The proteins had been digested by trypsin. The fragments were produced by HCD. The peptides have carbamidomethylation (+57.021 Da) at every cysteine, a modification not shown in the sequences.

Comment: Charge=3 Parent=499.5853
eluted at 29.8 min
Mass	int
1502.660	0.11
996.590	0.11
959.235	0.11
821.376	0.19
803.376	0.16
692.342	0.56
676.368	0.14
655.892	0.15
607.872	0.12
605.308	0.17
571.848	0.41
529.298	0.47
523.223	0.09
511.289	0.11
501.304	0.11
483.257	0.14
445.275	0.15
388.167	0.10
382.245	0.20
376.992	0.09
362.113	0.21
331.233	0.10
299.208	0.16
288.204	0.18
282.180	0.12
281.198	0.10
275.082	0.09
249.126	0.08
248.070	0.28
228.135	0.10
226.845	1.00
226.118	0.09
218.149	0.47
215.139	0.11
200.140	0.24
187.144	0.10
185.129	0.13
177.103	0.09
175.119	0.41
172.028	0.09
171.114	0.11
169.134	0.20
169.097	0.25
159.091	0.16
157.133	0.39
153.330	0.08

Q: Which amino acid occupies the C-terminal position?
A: K, lysine.

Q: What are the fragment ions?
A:
y2 218.15
y3 331.23
y4 445.28
y5 605.31
y6 692.34
y7 821.38
b2 200.14
b3 299.21
b5 529.30
b6 676.37
y7-H2O 803.38
b3-H2O 281.20
b3-NH3 282.18
b4-H2O 382.25
b5-H2O 511.29
a5 501.30
int(SCN) 362.11
int(CNL) 388.17

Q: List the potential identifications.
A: KAVTEFESCNLAK - 99%

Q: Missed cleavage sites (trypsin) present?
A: Total missed: 1 (after K1).